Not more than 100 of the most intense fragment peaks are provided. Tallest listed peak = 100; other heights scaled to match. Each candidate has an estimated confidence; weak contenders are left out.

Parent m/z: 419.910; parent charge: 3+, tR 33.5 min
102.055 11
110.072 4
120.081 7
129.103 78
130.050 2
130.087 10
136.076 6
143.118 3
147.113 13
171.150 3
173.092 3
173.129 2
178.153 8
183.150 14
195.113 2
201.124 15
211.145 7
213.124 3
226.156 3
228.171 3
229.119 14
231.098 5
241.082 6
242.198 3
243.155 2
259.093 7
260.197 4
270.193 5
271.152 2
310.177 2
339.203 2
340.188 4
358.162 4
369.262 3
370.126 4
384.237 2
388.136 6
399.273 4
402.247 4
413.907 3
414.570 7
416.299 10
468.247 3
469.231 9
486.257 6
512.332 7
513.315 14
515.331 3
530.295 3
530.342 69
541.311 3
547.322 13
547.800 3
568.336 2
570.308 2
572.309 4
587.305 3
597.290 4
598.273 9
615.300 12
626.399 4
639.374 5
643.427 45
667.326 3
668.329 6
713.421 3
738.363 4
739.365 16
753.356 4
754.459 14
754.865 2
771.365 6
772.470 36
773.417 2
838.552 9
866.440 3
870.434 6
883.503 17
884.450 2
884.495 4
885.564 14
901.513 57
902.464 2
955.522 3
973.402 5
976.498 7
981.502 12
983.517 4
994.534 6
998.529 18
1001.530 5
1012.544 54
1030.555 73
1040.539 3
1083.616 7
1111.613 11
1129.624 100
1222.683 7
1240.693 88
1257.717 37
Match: KVEEELNRLK
Assignment confidence: 99%
Modified residues: none
Matched intensity: 72%
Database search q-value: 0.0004
From protein: Desmoplakin (DSP, P15924)
Location: 1572-1581
Organism: Homo sapiens
Observed mass: 1256.708 Da
Order not fixed by the main ion series: none
Assignments: 102.06 imm. E | 129.10 y1-H2O | 130.09 y1-NH3 | 147.11 y1 | 201.12 int VE-CO | 211.15 b2-NH3 | 228.17 b2 | 229.12 int VE | 231.10 int EE-CO | 241.08 int EE-H2O | 242.20 int RL-CO | 243.16 int NR-CO | 259.09 int EE | 260.20 y2 | 270.19 int RL | 271.15 int NR | 339.20 b3-H2O | 340.19 b3-NH3 | 358.16 int VEE | 370.13 int EEE-H2O | 384.24 int LNR | 388.14 int EEE | 399.27 y3-NH3 | 413.91 precursor-H2O 3+ | 416.30 y3 | 468.25 b4-H2O | 469.23 b4-NH3 | 486.26 b4 | 512.33 y4-H2O | 513.32 y4-NH3 | 530.34 y4 | 547.80 b9-NH3 2+ | 587.31 a5 | 597.29 b5-H2O | 598.27 b5-NH3 | 615.30 b5 | 626.40 y5-NH3 | 643.43 y5 | 754.46 y6-H2O | 772.47 y6 | 883.50 y7-H2O | 901.51 y7 | 981.50 b8-NH3 | 998.53 b8 | 1012.54 y8-H2O | 1030.56 y8 | 1083.62 a9 | 1111.61 b9 | 1129.62 y9 | 1257.72 precursor

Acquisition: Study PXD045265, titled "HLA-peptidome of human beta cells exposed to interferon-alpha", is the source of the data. Organism(s): Homo sapiens. HLA-I immunoprecipitation with W6/32 antibody, peptides eluted in 10% acetic acid, fractionated by RP-HPLC (odd/even pools), analysed on Ultimate 3000 RSLCnano with Fusion Lumos, C18 column, DDA, label-free. Experimental condition: strain: ECN90 beta-cell line; material: pancreatic beta cells; treatment: interferon-alpha; fraction: even HPLC fractions pool. Enzyme field: none; sample not digested.